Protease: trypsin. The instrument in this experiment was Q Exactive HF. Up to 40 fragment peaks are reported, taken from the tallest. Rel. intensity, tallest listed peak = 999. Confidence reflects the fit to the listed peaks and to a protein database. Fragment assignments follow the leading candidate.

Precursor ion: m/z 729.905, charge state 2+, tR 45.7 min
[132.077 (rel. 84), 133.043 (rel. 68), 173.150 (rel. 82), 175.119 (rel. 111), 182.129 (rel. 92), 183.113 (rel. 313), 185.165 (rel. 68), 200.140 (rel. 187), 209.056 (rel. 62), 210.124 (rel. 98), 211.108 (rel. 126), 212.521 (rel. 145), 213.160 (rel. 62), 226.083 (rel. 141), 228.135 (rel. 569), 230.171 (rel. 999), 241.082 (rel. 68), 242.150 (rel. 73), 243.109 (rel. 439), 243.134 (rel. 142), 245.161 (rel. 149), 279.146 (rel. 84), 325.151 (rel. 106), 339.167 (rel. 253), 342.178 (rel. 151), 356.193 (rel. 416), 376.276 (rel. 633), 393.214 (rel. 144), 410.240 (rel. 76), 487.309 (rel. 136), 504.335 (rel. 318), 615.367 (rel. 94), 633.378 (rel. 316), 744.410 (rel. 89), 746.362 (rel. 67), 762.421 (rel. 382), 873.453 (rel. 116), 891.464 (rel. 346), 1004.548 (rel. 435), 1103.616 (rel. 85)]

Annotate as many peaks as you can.
y1 +K(+229.16) 376.276 | y2 +Q 504.335 | y3 +E 633.378 | y4 +E 762.421 | y5 +E 891.464 | y6 +L 1004.548 | y7 +V 1103.616 | b2 +LN 228.135 | b3 +Q 356.193 | y2-NH3 487.309 | y3-H2O 615.367 | y4-H2O 744.410 | y5-H2O 873.453 | b2-H2O 210.124 | b2-NH3 211.108 | b3-NH3 339.167 | a2 200.140 | int(VL-CO) 185.165 | int(VL) 213.160 | int(NQ) 243.109 | int(LE) 243.134 | int(NQV) 342.178 | tag ion 230.171

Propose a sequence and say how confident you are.
LNQVLEEEQK(+229.16) (very strong)